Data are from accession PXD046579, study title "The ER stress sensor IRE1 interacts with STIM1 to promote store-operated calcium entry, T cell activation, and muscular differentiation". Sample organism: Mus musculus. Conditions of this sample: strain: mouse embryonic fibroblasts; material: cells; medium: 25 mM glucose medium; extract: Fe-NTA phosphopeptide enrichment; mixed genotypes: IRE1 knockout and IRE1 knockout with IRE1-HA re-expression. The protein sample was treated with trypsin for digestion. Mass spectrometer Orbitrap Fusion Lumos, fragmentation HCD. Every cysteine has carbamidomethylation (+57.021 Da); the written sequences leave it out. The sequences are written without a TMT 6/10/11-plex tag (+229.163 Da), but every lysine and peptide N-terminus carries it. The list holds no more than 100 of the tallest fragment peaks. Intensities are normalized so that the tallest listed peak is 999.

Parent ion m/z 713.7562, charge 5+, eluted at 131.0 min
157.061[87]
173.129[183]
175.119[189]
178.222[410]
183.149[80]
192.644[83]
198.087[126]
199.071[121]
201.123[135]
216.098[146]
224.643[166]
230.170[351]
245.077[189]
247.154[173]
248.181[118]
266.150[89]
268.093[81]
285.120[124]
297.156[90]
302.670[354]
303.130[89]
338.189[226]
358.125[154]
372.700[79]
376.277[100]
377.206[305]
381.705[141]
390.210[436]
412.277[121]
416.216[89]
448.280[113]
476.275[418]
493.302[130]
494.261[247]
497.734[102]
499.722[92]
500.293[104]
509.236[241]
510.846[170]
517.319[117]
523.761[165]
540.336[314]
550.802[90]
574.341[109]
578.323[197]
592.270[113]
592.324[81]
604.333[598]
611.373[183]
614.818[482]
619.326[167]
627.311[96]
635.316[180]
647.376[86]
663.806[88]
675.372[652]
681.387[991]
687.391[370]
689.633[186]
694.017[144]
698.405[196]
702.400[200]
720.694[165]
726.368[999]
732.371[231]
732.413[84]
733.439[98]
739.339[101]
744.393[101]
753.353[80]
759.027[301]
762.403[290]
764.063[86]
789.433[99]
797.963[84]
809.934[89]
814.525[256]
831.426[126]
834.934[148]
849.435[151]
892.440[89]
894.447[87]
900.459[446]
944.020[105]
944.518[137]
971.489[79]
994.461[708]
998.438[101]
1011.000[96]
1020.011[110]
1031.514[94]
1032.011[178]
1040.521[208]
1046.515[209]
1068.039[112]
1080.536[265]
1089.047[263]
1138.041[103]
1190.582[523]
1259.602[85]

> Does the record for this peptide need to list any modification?
The answer is yes: oxidation on M1 and phosphorylation on S19.

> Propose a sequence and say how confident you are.
M[Oxidation]VQASSQSLLPPAQDRPRS[Phospho]PVPSAFSDQSR, 99%

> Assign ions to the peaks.
175.12 -> y1+, 390.21 -> y3+, 592.27 -> y5+, 739.34 -> y6+, 994.46 -> y9+, 497.73 -> y9++, 1190.58 -> y11+, 1138.04 -> y20++, 759.03 -> y20+++, 377.21 -> b1+, 476.28 -> b2+, 604.33 -> b3+, 675.37 -> b4+, 762.40 -> b5+, 849.44 -> b6+, 1259.60 -> y12-H3PO4+, 834.93 -> y15-H3PO4++, 892.44 -> y16-H3PO4++, 1040.52 -> y19-H3PO4++, 1089.05 -> y20-H3PO4++, 412.28 -> b2-CH4SO+, 540.34 -> b3-CH4SO+, 611.37 -> b4-CH4SO+, 698.41 -> b5-CH4SO+, 744.39 -> b5-H2O+, 831.43 -> b6-H2O+, 1046.52 -> b8-H2O+, 448.28 -> a2+, 647.38 -> a4+, 266.15 -> PPA internal, 285.12 -> SSQ-H2O internal, 297.16 -> PAQ internal, 303.13 -> SSQ internal, 416.22 -> SQSL internal, 509.24 -> PPAQD internal, 230.17 -> cleaved tag

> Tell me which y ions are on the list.
y1, y3, y5, y6, y9, y11 and y20.

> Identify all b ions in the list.
b1, b2, b3, b4, b5 and b6.

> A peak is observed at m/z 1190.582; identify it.
The peak at m/z 1190.582 is assigned to y11+, which represents the last 11 residues (PVPSAFSDQSR), charge 1+.

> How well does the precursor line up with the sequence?
Calculated m/z: 713.7552; error: +1.4 ppm.